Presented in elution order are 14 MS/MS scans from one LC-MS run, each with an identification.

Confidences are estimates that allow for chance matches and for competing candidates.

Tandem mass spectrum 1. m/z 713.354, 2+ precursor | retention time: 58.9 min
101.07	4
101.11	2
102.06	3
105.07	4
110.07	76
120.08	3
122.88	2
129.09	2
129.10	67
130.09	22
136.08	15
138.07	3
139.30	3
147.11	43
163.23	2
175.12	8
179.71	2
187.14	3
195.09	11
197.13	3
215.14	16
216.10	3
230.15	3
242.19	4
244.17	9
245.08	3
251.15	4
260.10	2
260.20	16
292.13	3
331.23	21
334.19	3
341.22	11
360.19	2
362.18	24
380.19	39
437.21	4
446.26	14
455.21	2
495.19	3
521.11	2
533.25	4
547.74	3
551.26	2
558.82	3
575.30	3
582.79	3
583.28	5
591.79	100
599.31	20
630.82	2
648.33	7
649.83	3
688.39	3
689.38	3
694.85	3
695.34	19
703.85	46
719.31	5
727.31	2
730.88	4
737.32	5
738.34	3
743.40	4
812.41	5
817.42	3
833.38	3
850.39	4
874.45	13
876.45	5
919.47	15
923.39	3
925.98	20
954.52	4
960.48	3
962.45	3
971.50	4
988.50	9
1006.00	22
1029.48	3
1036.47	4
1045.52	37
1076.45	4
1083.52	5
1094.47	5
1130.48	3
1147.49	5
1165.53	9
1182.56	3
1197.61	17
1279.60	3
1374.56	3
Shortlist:
  ELHGNGELEDALK at M+1 (very strong)
Fragment ions:
147.11 y1
260.20 y2
331.23 y3
446.26 y4
575.30 y5
688.39 y6
817.42 y7
874.45 y8
988.50 y9
1045.52 y10
1182.56 y11
591.79 y11²⁺
648.33 y12²⁺
380.19 b3
437.21 b4
551.26 b5
737.32 b7
850.39 b8
1094.47 b10
547.74 b10²⁺
1165.53 b11
129.10 y1-H2O
130.09 y1-NH3
242.19 y2-H2O
582.79 y11-H2O²⁺
583.28 y11-NH3²⁺
362.18 b3-H2O
533.25 b5-H2O
719.31 b7-H2O
833.38 b8-NH3
1076.45 b10-H2O
1147.49 b11-H2O
102.06 a1
215.14 a2
703.85 prec-H2O²⁺
195.09 internal HG
245.08 internal ED
251.15 internal LH
101.11 imm K
110.07 imm H

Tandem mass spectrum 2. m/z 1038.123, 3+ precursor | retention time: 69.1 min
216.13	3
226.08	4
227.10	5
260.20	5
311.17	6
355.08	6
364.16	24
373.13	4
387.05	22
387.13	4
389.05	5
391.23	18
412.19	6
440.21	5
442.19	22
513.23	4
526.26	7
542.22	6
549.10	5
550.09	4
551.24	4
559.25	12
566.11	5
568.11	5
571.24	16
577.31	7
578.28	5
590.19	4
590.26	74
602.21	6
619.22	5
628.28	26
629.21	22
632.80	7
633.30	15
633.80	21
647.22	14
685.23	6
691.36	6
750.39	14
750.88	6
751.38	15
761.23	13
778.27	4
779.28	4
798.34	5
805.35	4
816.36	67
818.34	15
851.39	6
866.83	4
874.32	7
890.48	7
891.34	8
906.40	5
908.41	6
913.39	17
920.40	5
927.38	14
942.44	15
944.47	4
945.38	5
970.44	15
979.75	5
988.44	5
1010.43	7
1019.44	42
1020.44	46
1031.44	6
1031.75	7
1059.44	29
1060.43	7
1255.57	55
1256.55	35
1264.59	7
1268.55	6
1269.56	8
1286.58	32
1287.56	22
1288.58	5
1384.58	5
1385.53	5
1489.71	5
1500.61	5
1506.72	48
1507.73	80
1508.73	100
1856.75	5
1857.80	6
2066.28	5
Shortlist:
  DKSNNPWQSGTAPTQDEPVNEPEPEC(+57.02)GK at M+1 (strong)
Fragment ions:
364.16 y3
590.26 y5
816.36 y7
1059.44 y9
1255.57 y11
628.28 y11²⁺
913.39 y16²⁺
559.25 b5
970.44 b8
1286.58 b12
798.34 y7-H2O
927.38 y8-H2O
571.24 y10-NH3²⁺
805.35 y14-H2O²⁺
1019.44 y19-NH3²⁺
227.10 b2-NH3
542.22 b5-NH3
1268.55 b12-H2O
1269.56 b12-NH3
920.40 b17-NH3²⁺
216.13 a2
942.44 a8
311.17 internal PVN
373.13 internal QDE
387.13 internal PEC(+57.02)
412.19 internal PWQ
440.21 internal EPVN
442.19 internal PTQD

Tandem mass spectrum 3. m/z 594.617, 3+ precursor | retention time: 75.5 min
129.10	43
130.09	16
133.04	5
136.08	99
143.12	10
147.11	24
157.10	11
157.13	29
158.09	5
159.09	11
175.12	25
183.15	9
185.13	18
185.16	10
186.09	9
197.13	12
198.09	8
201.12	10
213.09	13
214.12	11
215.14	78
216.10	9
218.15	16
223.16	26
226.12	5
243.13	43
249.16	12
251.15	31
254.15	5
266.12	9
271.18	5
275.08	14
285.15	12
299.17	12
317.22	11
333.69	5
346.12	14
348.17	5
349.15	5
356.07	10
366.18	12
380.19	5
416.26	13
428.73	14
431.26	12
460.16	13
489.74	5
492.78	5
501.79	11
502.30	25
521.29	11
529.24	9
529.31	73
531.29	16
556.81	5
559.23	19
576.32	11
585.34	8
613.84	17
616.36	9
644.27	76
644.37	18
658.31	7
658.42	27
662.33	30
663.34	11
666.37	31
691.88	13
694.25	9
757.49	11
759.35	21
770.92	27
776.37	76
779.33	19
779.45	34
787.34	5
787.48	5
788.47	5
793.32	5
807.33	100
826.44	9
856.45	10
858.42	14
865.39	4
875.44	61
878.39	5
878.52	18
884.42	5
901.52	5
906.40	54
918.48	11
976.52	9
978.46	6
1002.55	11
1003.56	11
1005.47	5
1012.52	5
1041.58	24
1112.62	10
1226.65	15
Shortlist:
  HIDYDYVVNC(+57.02)ANVAK at M+1 (very strong)
Fragment ions:
147.11 y1
218.15 y2
317.22 y3
431.26 y4
502.30 y5
662.33 y6
776.37 y7
875.44 y8
251.15 b2
366.18 b3
529.24 b4
644.27 b5
807.33 b6
906.40 b7
1005.47 b8
129.10 y1-H2O
130.09 y1-NH3
201.12 y2-NH3
759.35 y7-NH3
858.42 y8-NH3
348.17 b3-H2O
223.16 a2
779.33 a6
158.09 internal AN-CO
186.09 internal AN
214.12 internal VN
275.08 internal NC(+57.02)
285.15 internal ANV
346.12 internal NC(+57.02)A
460.16 internal NC(+57.02)AN
133.04 imm C(cam)
136.08 imm Y

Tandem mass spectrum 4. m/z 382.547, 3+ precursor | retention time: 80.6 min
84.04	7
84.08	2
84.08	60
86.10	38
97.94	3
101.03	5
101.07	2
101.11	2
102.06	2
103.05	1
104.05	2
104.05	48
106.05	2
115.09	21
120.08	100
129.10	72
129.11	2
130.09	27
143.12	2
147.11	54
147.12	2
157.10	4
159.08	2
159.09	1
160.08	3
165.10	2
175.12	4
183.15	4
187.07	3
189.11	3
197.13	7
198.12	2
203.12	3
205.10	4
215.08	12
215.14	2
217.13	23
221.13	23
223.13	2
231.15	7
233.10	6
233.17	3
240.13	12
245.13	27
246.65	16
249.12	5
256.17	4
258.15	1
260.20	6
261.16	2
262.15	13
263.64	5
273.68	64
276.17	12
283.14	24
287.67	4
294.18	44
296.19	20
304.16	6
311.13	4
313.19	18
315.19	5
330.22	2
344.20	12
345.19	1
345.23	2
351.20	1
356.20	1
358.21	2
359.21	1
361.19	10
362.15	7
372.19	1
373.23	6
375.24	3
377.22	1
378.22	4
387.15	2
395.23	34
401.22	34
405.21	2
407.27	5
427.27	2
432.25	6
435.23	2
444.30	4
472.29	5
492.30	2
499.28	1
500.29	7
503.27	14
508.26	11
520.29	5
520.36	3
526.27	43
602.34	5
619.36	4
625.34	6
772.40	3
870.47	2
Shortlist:
  FKPFVMTFK at M+1 (very strong)
Fragment ions:
147.11 y1
294.18 y2
395.23 y3
198.12 y3²⁺
526.27 y4
263.64 y4²⁺
625.34 y5
772.40 y6
435.23 y7²⁺
499.28 y8²⁺
276.17 b2
373.23 b3
520.29 b4
619.36 b5
129.10 y1-H2O
130.09 y1-NH3
377.22 y3-H2O
189.11 y3-H2O²⁺
508.26 y4-H2O
304.16 y5-H2O²⁺
356.20 b3-NH3
503.27 b4-NH3
602.34 b5-NH3
345.23 a3
492.30 a4
344.20 internal PFV
472.29 internal KPFV
84.08 imm K-NH3
101.11 imm K
104.05 imm M
120.08 imm F

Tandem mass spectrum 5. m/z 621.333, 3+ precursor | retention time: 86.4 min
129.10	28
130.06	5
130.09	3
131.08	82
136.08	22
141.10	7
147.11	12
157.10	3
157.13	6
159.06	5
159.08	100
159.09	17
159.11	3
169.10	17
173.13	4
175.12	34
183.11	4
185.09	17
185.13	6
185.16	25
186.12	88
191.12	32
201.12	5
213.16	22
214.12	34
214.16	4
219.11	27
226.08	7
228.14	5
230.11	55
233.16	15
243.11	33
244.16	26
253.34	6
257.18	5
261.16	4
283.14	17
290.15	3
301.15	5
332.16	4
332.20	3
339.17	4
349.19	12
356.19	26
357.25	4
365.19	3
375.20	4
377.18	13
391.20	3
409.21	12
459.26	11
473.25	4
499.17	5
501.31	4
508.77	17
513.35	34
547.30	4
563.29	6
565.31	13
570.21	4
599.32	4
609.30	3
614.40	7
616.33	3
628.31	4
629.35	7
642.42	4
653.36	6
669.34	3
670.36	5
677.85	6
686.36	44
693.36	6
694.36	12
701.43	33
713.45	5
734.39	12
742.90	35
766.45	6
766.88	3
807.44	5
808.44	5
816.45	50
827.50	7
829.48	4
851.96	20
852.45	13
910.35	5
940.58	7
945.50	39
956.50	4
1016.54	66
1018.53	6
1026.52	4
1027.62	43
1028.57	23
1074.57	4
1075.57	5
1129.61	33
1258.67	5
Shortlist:
  SAAFLNQLAEDSTPIKR at M+1 (very strong)
Fragment ions:
175.12 y1
513.35 y4
257.18 y4²⁺
614.40 y5
701.43 y6
816.45 y7
945.50 y8
473.25 y8²⁺
1016.54 y9
508.77 y9²⁺
1129.61 y10
565.31 y10²⁺
629.35 y11²⁺
686.36 y12²⁺
742.90 y13²⁺
851.96 y15²⁺
159.08 b2
230.11 b3
377.18 b4
677.85 y12-NH3²⁺
734.39 y13-NH3²⁺
807.44 y14-H2O²⁺
131.08 a2
349.19 a4
157.13 internal LA-CO
185.13 internal LA
191.12 internal AF-CO
219.11 internal AF
228.14 internal LN
233.16 internal FL-CO
243.11 internal NQ
261.16 internal FL
332.20 internal AFL
356.19 internal LNQ
375.20 internal FLN

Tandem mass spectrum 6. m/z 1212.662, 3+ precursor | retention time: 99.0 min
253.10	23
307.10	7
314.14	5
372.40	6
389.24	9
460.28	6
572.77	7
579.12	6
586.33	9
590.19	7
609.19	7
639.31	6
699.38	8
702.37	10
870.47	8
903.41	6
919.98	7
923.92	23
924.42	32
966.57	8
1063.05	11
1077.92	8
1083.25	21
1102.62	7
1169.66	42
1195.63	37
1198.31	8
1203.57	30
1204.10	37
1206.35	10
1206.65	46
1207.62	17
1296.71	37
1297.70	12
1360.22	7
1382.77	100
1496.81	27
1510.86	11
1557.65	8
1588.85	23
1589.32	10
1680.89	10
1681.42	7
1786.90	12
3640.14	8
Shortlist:
  ATGVTRPVIAC(+57.02)AVTVNEGSQLKPQIQTLQNAIEK at M+1 (strong)
Fragment ions:
389.24 y3
460.28 y4
702.37 y6
1382.77 y12
1510.86 y13
586.33 b6
966.57 b10
1296.71 b13
699.38 b14²⁺
1496.81 b15
870.47 b17²⁺
1063.05 b21²⁺
1360.22 b26²⁺
1206.65 prec-NH3³⁺

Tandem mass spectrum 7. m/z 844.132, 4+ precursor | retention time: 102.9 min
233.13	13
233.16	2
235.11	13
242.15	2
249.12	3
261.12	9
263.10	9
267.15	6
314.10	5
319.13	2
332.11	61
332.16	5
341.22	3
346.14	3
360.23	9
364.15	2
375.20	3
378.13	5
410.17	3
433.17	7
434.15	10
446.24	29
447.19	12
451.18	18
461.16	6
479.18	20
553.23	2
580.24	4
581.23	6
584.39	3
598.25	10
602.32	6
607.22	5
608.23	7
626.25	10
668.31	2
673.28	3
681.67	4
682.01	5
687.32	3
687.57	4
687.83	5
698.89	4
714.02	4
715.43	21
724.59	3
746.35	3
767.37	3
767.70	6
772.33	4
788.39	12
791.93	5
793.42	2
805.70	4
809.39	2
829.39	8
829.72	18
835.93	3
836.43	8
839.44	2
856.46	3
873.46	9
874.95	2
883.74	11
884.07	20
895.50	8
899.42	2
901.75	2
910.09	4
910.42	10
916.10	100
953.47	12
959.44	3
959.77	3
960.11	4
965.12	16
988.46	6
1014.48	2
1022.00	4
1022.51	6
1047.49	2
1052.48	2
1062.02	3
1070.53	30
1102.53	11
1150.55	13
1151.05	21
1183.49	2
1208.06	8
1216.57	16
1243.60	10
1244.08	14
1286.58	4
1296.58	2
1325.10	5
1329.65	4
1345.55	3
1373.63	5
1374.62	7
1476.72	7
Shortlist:
  TDDFFPYADC(+57.02)PHC(+57.02)YWTGYFTSRPALKR at M+2 (very strong)
Fragment ions:
584.39 y5
698.89 y12²⁺
791.93 y13²⁺
873.46 y14²⁺
953.47 y15²⁺
1022.00 y16²⁺
681.67 y16³⁺
1070.53 y17²⁺
714.02 y17³⁺
1150.55 y18²⁺
767.37 y18³⁺
1208.06 y19²⁺
805.70 y19³⁺
829.39 y20³⁺
1325.10 y21²⁺
883.74 y21³⁺
1373.63 y22²⁺
916.10 y22³⁺
965.12 y23³⁺
1052.48 y25³⁺
332.11 b3
479.18 b4
626.25 b5
1062.02 y17-NH3²⁺
314.10 b3-H2O
461.16 b4-H2O
608.23 b5-H2O
451.18 a4
598.25 a5
233.13 internal PY-CO
235.11 internal YA
249.12 internal FT
261.12 internal PY
263.10 internal DF
332.16 internal PYA
378.13 internal DDF
410.17 internal DFF
447.19 internal PYAD
607.22 internal PYADC(+57.02)
682.01 y16³⁺+i
767.70 y18³⁺+i
829.72 y20³⁺+i
884.07 y21³⁺+i
1022.51 y16²⁺+i
1151.05 y18²⁺+i

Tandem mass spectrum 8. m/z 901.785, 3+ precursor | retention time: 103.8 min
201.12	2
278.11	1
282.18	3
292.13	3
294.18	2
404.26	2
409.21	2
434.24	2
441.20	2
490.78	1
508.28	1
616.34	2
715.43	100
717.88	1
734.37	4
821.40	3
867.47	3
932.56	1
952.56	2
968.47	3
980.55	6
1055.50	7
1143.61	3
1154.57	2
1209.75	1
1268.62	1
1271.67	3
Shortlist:
  LETRPQAAIYQYNVSFSPEVDFK at M+1 (strong)
Fragment ions:
294.18 y2
409.21 y3
508.28 y4
734.37 y6
821.40 y7
968.47 y8
1055.50 y9
1154.57 y10
1268.62 y11
867.47 b8
434.24 b8²⁺
980.55 b9
490.78 b9²⁺
1143.61 b10
1271.67 b11
717.88 b12²⁺
952.56 a9
441.20 internal PEVD

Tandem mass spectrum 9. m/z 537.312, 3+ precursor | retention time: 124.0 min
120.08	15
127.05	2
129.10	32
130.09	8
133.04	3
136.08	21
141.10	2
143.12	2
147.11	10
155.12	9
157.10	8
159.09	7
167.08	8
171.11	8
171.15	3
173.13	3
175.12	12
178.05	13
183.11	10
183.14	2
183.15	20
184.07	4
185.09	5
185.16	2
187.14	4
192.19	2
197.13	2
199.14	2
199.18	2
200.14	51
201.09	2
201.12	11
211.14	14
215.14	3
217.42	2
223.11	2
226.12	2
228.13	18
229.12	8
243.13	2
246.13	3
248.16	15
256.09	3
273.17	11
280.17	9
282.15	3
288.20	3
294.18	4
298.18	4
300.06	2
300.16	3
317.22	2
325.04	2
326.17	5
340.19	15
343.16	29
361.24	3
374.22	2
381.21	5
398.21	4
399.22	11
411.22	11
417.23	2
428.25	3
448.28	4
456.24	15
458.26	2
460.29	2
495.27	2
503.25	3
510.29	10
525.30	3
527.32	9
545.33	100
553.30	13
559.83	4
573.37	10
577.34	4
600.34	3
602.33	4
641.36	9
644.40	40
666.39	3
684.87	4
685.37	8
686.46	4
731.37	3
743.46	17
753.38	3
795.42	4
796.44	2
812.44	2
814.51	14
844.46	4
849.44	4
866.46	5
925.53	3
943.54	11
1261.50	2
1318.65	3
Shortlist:
  NIDLPIEAVVPSLTK at M+1 (very strong)
Fragment ions:
147.11 y1
248.16 y2
361.24 y3
448.28 y4
545.33 y5
273.17 y5²⁺
644.40 y6
743.46 y7
814.51 y8
943.54 y9
577.34 y11²⁺
228.13 b2
343.16 b3
456.24 b4
553.30 b5
666.39 b6
795.42 b7
866.46 b8
129.10 y1-H2O
130.09 y1-NH3
527.32 y5-H2O
925.53 y9-H2O
849.44 b8-NH3
200.14 a2
428.25 a4
525.30 a5
143.12 internal AV-CO
157.10 internal PS-CO
167.08 internal PS-H2O
171.11 internal AV
171.15 internal VV-CO
173.13 internal SL-CO
183.11 internal SL-H2O
183.15 internal LP-CO
185.09 internal PS
187.14 internal LT-CO
197.13 internal VP
199.14 internal VV
201.09 internal EA
201.12 internal SL
211.14 internal LP
215.14 internal LT
229.12 internal ID
243.13 internal IE
280.17 internal PSL-H2O
282.15 internal EAV-H2O
298.18 internal PSL
300.16 internal EAV
326.17 internal DLP
340.19 internal PIE
399.22 internal EAVV
411.22 internal PIEA
510.29 internal PIEAV

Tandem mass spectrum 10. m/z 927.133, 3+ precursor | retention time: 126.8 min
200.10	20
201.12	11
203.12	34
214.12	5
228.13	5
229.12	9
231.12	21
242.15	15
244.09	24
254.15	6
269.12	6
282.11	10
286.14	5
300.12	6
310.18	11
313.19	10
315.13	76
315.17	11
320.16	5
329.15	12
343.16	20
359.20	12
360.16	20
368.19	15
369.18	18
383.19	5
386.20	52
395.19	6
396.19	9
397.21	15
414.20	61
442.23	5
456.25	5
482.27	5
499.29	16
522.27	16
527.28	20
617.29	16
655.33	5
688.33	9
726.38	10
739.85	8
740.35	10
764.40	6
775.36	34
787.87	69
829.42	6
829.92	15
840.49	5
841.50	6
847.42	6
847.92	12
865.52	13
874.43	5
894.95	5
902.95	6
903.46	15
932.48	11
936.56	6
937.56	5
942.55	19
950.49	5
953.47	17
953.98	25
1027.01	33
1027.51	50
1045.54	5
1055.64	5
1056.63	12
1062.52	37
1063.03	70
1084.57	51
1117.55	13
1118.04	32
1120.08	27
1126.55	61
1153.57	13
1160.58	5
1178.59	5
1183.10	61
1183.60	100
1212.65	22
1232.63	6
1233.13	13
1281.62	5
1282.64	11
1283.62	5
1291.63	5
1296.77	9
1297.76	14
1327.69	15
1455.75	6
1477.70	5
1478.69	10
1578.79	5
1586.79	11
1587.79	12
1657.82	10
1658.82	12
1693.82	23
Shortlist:
  AGADVIQAFTFAMQDKPLVSAGYSYK at M+1 (very strong)
Fragment ions:
310.18 y2
397.21 y3
617.29 y5
688.33 y6
775.36 y7
874.43 y8
1084.57 y10
1212.65 y11
1327.69 y12
1455.75 y13
1586.79 y14
1657.82 y15
829.42 y15²⁺
902.95 y16²⁺
953.47 y17²⁺
1027.01 y18²⁺
1062.52 y19²⁺
1126.55 y20²⁺
1183.10 y21²⁺
1232.63 y22²⁺
200.10 b3
315.13 b4
414.20 b5
527.28 b6
655.33 b7
726.38 b8
847.92 b16²⁺
1117.55 y20-H2O²⁺
1118.04 y20-NH3²⁺
1281.62 y23-NH3²⁺
396.19 b5-H2O
386.20 a5
499.29 a6
242.15 internal IQ
244.09 internal QD
286.14 internal ADV
313.19 internal IQA
315.17 internal VSAG
320.16 internal AFT
343.16 internal GADV
456.25 internal DVIQ
829.92 y15²⁺+i
903.46 y16²⁺+i
953.98 y17²⁺+i
1027.51 y18²⁺+i
1063.03 y19²⁺+i
1183.60 y21²⁺+i
1233.13 y22²⁺+i
1587.79 y14+i
1658.82 y15+i

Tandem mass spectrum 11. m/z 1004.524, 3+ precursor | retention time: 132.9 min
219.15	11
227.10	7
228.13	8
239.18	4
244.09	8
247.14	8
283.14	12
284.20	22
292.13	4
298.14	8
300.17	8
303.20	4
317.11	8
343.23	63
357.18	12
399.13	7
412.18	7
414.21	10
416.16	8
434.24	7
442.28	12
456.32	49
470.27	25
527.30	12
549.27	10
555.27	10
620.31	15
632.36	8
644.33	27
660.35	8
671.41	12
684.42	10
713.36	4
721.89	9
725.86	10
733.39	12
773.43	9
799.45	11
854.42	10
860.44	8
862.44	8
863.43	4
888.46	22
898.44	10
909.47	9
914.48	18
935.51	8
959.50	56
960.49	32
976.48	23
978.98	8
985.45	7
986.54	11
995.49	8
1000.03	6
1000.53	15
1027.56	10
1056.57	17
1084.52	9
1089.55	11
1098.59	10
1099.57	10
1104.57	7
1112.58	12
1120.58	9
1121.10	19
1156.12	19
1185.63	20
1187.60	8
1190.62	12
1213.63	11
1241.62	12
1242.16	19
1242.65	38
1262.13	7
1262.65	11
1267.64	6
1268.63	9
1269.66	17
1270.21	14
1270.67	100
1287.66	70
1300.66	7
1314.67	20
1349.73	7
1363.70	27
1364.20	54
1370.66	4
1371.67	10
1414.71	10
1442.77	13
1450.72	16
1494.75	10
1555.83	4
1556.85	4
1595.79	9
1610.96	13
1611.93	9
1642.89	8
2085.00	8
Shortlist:
  LGIWGGDAQLENLSLKESALDDLDLPVK at M+2 (strong)
Fragment ions:
343.23 y3
456.32 y4
684.42 y6
799.45 y7
914.48 y8
1027.56 y9
1098.59 y10
1185.63 y11
1314.67 y12
1442.77 y13
721.89 y13²⁺
1555.83 y14
1642.89 y15
935.51 y17²⁺
1000.03 y18²⁺
1056.57 y19²⁺
1120.58 y20²⁺
1156.12 y21²⁺
1213.63 y22²⁺
1242.16 y23²⁺
1270.67 y24²⁺
1363.70 y25²⁺
909.47 y25³⁺
284.20 b3
470.27 b4
527.30 b5
898.44 b9
1262.13 y24-NH3²⁺
1268.63 b24-H2O²⁺
442.28 a4
244.09 internal GDA
414.21 internal GIWG
416.16 internal WGGD
1000.53 y18²⁺+i
1364.20 y25²⁺+i

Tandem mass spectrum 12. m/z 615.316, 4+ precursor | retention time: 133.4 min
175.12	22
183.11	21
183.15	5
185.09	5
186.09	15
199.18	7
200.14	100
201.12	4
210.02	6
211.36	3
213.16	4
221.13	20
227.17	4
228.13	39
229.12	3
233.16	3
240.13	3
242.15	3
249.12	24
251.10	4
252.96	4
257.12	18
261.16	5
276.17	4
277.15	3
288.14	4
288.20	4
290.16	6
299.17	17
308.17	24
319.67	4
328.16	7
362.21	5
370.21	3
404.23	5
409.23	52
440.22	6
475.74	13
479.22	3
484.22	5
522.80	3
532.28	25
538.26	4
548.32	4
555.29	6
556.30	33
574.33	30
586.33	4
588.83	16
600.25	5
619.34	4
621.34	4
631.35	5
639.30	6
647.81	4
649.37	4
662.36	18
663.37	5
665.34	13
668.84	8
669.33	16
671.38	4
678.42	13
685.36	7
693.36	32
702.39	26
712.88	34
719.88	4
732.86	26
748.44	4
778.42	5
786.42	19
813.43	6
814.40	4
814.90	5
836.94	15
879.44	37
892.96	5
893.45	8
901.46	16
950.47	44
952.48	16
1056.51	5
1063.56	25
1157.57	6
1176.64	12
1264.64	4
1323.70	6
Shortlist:
  NIAANATETFTFLLAWHFPHR at M+1 (strong)
Fragment ions:
175.12 y1
409.23 y3
556.30 y4
693.36 y5
879.44 y6
440.22 y6²⁺
950.47 y7
475.74 y7²⁺
1063.56 y8
532.28 y8²⁺
1176.64 y9
588.83 y9²⁺
1323.70 y10
662.36 y10²⁺
712.88 y11²⁺
786.42 y12²⁺
836.94 y13²⁺
901.46 y14²⁺
228.13 b2
299.17 b3
370.21 b4
555.29 b6
538.26 b6-NH3
639.30 b7-NH3
200.14 a2
186.09 internal AN
199.18 internal LL-CO
221.13 internal TF-CO
227.17 internal LL
233.16 internal FL-CO
249.12 internal TF
257.12 internal AAN
261.16 internal FL
328.16 internal AANA
362.21 internal TFL

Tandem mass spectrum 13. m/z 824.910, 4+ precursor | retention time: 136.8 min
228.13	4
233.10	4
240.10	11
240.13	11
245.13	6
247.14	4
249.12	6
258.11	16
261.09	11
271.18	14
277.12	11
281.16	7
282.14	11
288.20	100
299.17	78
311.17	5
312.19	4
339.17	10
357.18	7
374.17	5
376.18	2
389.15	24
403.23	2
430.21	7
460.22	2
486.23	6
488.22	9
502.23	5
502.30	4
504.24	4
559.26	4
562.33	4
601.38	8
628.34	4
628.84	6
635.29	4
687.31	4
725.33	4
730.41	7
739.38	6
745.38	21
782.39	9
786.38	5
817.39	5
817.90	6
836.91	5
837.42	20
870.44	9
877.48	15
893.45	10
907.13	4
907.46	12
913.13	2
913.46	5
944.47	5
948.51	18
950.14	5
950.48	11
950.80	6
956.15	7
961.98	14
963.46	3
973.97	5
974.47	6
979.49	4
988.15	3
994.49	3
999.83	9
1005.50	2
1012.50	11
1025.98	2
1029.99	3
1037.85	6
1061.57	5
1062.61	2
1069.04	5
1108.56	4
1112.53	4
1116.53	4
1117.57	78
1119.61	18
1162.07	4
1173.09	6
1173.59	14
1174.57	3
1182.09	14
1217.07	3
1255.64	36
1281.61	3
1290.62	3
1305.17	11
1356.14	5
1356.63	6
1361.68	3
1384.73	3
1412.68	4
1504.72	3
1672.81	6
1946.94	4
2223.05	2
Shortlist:
  NALMEQVFEPLTHLC(+57.02)QEHGLAFEVVDLR at M+1 (very strong)
Fragment ions:
288.20 y2
403.23 y3
502.30 y4
601.38 y5
730.41 y6
877.48 y7
948.51 y8
628.34 y11²⁺
1384.73 y12
1672.81 y14
836.91 y14²⁺
893.45 y15²⁺
961.98 y16²⁺
1012.50 y17²⁺
1069.04 y18²⁺
1117.57 y19²⁺
745.38 y19³⁺
1182.09 y20²⁺
1255.64 y21²⁺
837.42 y21³⁺
1305.17 y22²⁺
870.44 y22³⁺
913.13 y23³⁺
956.15 y24³⁺
999.83 y25³⁺
299.17 b3
430.21 b4
559.26 b5
687.31 b6
786.38 b7
1174.57 b20²⁺
1504.72 b26²⁺
1108.56 y19-H2O²⁺
1173.09 y20-H2O²⁺
1173.59 y20-NH3²⁺
281.16 b3-H2O
282.14 b3-NH3
271.18 a3
228.13 internal QV
233.10 internal ME-CO
240.10 internal EQ-H2O
245.13 internal LM
247.14 internal VF
249.12 internal FE-CO
258.11 internal EQ
261.09 internal ME
277.12 internal FE
312.19 internal PLT
339.17 internal EQV-H2O
357.18 internal EQV
374.17 internal LME
376.18 internal VFE
389.15 internal MEQ
488.22 internal MEQV
502.23 internal LMEQ
504.24 internal EQVF
562.33 internal PLTHL
628.84 y11²⁺+i
913.46 y23³⁺+i

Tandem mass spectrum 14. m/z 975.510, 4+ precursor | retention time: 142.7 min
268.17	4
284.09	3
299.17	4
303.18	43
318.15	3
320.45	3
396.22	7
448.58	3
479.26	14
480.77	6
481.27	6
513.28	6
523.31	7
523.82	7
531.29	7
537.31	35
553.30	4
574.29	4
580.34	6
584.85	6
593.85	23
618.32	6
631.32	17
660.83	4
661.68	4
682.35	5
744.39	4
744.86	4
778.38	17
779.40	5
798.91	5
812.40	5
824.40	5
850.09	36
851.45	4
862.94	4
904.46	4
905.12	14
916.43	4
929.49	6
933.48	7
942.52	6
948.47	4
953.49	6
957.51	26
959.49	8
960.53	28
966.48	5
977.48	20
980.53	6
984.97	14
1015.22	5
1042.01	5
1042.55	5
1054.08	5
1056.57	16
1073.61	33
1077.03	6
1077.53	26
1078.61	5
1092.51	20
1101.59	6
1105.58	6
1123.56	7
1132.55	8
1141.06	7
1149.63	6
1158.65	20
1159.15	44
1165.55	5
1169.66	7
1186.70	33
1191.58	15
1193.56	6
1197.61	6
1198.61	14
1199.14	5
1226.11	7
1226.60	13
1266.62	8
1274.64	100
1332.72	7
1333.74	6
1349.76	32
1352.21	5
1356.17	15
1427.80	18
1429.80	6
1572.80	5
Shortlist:
  QVQHPLLSGLLYPGLQALDEEYLKVDAQFGGVDQR at M+2 (very strong)
Fragment ions:
303.18 y2
631.32 y6
778.38 y7
977.48 y9
1092.51 y10
1191.58 y11
862.94 y15²⁺
984.97 y17²⁺
1077.03 y19²⁺
1141.06 y20²⁺
1197.61 y21²⁺
1226.11 y22²⁺
1274.64 y23²⁺
850.09 y23³⁺
1356.17 y24²⁺
904.46 y24³⁺
960.53 b9
480.77 b9²⁺
1073.61 b10
537.31 b10²⁺
1186.70 b11
593.85 b11²⁺
1349.76 b12
1132.55 y20-NH3²⁺
942.52 b9-H2O
1056.57 b10-NH3
1169.66 b11-NH3
584.85 b11-H2O²⁺
1332.72 b12-NH3
1429.80 b13-NH3
268.17 internal PGL
299.17 internal GLQ
318.15 internal YPG
396.22 internal PGLQ
580.34 internal PGLQAL
481.27 b9²⁺+i
1077.53 y19²⁺+i

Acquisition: Organism: Nematostella vectensis. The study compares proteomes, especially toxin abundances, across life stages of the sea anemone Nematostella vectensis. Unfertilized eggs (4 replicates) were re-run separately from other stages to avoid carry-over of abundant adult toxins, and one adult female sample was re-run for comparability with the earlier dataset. Digestion: trypsin. Instrument: Q Exactive (fragmentation by HCD).